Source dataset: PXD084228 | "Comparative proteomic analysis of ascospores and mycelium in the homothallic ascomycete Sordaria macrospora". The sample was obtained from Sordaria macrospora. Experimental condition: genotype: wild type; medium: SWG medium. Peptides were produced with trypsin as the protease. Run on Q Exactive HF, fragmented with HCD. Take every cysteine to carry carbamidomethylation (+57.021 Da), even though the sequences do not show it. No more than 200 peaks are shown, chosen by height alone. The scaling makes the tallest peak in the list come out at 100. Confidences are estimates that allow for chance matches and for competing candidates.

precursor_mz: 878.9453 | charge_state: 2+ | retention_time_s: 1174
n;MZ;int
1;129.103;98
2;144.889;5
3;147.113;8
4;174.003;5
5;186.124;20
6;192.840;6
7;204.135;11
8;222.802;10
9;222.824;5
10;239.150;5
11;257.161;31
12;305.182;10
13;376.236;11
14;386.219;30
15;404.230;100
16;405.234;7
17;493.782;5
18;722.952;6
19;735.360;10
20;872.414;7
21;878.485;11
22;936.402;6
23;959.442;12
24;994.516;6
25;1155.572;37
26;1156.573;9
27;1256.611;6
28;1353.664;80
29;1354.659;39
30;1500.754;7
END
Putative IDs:
#1 AGKFPTPVSHSDDLTGK: 99%
Monoisotopic mass: 1755.8792 Da
Mass error: -1.8 ppm
Share of listed intensity explained: 89%
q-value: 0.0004
Source protein: Ribosomal protein (SMACR_06705, A0A8S8ZX73)
Location: 131-147
Residues whose order the peaks leave open: A1-K3, P7-V8, S11-L14
Interpreted peaks: 147.11 [y1], 204.14 [y2], 305.18 [y3], 735.36 [y7], 872.41 [y8], 959.44 [y9], 1155.57 [y11], 1256.61 [y12], 1353.66 [y13], 1500.75 [y14], 257.16 [b3], 404.23 [b4], 129.10 [y1-H2O], 186.12 [y2-H2O], 239.15 [b3-H2O], 386.22 [b4-H2O], 376.24 [a4], 405.23 [b4 M+1], 1156.57 [y11 M+1], 1354.66 [y13 M+1]